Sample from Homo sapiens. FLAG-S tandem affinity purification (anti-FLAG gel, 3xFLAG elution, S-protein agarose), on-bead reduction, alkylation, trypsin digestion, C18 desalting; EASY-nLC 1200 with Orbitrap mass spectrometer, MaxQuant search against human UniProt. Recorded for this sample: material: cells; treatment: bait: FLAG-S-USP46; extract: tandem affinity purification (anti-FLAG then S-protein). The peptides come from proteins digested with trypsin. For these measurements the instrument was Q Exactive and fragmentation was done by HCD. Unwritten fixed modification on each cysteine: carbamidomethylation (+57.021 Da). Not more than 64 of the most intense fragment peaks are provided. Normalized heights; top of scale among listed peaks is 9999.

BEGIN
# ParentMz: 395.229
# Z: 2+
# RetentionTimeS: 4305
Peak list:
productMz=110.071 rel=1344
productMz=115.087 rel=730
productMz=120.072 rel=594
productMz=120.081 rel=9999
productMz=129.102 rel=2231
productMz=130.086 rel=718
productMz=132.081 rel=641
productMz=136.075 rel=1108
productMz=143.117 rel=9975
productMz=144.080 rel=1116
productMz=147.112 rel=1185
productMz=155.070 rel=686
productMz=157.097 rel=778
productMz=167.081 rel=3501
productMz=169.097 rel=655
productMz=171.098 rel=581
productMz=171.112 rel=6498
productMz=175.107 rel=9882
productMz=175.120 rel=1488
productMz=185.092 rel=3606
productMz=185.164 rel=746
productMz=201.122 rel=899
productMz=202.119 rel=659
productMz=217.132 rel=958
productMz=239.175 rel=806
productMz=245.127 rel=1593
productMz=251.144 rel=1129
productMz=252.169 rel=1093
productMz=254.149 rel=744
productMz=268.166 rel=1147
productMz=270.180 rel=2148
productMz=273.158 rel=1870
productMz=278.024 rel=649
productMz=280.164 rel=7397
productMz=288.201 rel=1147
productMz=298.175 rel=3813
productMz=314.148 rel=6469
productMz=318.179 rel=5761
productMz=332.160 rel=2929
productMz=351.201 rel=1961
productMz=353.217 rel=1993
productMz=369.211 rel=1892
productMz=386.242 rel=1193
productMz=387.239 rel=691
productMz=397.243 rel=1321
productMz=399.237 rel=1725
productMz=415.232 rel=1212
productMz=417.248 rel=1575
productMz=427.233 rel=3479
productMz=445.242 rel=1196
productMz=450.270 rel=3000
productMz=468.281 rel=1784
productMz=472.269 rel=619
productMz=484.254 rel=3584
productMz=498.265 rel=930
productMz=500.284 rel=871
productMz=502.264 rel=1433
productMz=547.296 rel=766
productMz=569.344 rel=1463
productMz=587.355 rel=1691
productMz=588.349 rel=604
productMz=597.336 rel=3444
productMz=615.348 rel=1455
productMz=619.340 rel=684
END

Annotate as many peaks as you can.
{"120.081": "immonium F", "143.117": "a2", "157.097": "y2-H2O", "171.112": "b2", "175.107": "y2", "270.180": "y3-H2O", "280.164": "int(PSI-H2O)", "298.175": "int(PSI)", "314.148": "int(FPS-H2O)", "318.179": "b3", "332.160": "int(FPS)", "387.239": "a4", "397.243": "int(PSIV)", "415.232": "b4", "445.242": "int(FPSI)", "472.269": "y5", "484.254": "b5-H2O", "502.264": "b5", "587.355": "a6", "597.336": "b6-H2O", "615.348": "b6", "619.340": "y6"}

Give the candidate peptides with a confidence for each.
AVFPSIVG
Probability: 0.95

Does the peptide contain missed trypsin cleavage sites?
It has none.